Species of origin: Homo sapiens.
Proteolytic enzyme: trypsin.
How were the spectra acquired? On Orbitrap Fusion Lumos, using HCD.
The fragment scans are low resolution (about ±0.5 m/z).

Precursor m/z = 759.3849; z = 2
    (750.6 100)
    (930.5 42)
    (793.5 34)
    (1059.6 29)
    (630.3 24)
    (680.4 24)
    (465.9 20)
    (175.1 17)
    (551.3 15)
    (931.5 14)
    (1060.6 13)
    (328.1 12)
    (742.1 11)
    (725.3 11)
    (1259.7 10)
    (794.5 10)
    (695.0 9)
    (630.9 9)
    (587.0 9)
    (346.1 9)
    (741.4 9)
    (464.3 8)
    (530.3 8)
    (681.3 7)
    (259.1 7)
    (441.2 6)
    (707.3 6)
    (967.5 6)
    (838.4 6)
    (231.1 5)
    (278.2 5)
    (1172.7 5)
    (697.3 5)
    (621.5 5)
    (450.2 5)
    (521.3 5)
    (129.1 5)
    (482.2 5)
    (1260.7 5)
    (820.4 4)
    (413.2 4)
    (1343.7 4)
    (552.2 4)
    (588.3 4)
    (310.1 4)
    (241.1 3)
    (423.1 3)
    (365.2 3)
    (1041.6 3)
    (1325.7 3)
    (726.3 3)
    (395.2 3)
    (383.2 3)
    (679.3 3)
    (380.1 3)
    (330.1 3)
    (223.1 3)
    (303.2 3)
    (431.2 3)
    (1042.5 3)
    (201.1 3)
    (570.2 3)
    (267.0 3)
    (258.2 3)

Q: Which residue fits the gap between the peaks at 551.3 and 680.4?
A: Measured gap 129.1 versus residue mass 129.0: a match to glutamate (E).

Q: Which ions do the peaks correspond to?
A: 175.1: y1, 303.2: y2, 450.2: y3, 551.3: y4, 680.4: y5, 793.5: y6, 930.5: y7, 465.9: y7++, 1059.6: y8, 530.3: y8++, 1172.7: y9, 587.0: y9++, 1259.7: y10, 630.3: y10++, 695.0: y11++, 259.1: b2, 346.1: b3, 588.3: b5, 725.3: b6, 838.4: b7, 967.5: b8, 1343.7: b11, 1041.6: y8-H2O, 241.1: b2-H2O, 328.1: b3-H2O, 441.2: b4-H2O, 570.2: b5-H2O, 707.3: b6-H2O, 820.4: b7-H2O, 1325.7: b11-H2O, 231.1: a2, 431.2: a4, 697.3: a6, 750.6: precursor-H2O++, 552.2: y4 isotope, 681.3: y5 isotope, 726.3: b6 isotope, 794.5: y6 isotope, 931.5: y7 isotope, 1060.6: y8 isotope, 1260.7: y10 isotope

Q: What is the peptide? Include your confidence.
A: EESLEHLETFKR
Conf.: near certain

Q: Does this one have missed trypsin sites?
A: 1 left uncut: after K11.